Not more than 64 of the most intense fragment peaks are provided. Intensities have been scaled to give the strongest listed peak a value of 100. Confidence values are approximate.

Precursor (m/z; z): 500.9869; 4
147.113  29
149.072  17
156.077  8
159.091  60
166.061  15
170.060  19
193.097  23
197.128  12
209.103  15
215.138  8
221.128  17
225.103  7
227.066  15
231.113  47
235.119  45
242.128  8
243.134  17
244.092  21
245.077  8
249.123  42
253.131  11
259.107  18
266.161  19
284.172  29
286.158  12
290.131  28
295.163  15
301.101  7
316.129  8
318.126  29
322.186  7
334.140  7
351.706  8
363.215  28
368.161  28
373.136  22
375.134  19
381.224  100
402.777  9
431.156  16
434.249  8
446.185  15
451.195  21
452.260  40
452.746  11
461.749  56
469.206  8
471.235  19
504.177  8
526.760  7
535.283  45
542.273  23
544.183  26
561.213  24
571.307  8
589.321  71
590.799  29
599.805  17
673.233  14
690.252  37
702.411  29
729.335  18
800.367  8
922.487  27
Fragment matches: 381.22: y(3); 589.32: y(5); 159.09: W immonium; 461.75: y(8)++; 235.12: internal PH; 535.28: y(9)++; 452.26: y(4); 690.25: b(5); 318.13: b(2); 147.11: y(1); 284.17: y(2); 702.41: y(6); 590.80: y(10)-H2O++; 290.13: a(2); 363.22: y(3)-H2O; 368.16: internal FGY; 922.49: y(8); 544.18: b(4)-NH3; 561.21: b(4); 373.14: internal QDE; 244.09: internal QD; 266.16: y(2)-H2O; 375.13: internal MQD; 471.24: internal GYIH; 599.81: y(10)++; 243.13: internal EI; 295.16: y(5)++; 209.10: internal HA; 227.07: internal DE-H2O; 446.19: b(3); 673.23: b(5)-NH3; 504.18: internal MQDE; 351.71: y(6)++; 316.13: internal EFG-H2O; 245.08: internal DE; 434.25: y(4)-H2O; 215.14: internal EI-CO; 334.14: internal EFG; 322.19: internal IHA
Proposed peptide: WMQDEIEFGYIHAPHK
Assignment confidence: 65%
Alternative assignments: WMQDELEFGYIHAPHK, probability 30%
Observed mass: 1999.918 Da

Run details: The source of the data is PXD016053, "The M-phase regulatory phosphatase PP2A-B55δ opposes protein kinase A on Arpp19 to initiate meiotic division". This sample is of Xenopus laevis origin. Enzymatic digestion was performed using trypsin. Spectra from Q Exactive Plus.